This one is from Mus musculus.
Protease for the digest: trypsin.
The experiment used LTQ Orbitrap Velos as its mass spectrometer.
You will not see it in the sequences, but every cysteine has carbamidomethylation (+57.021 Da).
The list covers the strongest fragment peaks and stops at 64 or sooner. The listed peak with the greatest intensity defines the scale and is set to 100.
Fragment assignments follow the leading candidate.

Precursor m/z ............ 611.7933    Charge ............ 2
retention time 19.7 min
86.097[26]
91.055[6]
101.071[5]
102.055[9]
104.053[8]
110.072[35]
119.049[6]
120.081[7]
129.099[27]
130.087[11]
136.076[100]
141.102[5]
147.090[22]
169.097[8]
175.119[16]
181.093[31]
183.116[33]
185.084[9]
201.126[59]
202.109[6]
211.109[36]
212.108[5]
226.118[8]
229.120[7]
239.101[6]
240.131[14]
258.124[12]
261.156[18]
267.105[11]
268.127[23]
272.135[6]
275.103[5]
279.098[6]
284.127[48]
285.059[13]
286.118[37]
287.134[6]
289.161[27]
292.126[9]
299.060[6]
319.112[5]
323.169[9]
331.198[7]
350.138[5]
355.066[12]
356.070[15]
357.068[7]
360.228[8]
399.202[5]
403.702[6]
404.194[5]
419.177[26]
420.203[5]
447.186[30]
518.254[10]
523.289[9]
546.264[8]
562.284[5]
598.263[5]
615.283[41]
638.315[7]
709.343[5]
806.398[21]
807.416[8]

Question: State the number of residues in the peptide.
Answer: 11 residues long.

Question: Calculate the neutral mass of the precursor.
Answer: Taking the proton mass 1.00728 off the m/z and then multiplying by 2 gives 1221.572 Da.

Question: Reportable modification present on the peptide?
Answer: Negative.

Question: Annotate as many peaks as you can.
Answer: {"a1+": 102.055, "M immonium": 104.053, "y1-NH3+": 130.087, "Y immonium": 136.076, "a2+": 201.126, "b2-H2O+": 211.109, "b2+": 229.120, "y2+": 261.156, "b3-H2O+": 268.127, "y3+": 360.228, "y7++": 403.702, "PADY internal": 447.186, "y4+": 523.289, "y5+": 638.315, "y6+": 709.343, "y7+": 806.398}

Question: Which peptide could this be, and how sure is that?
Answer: EVGMPADYVNK
Certainty: 0.99

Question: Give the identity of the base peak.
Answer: m/z 136.076 is Y immonium: the immonium ion of tyrosine.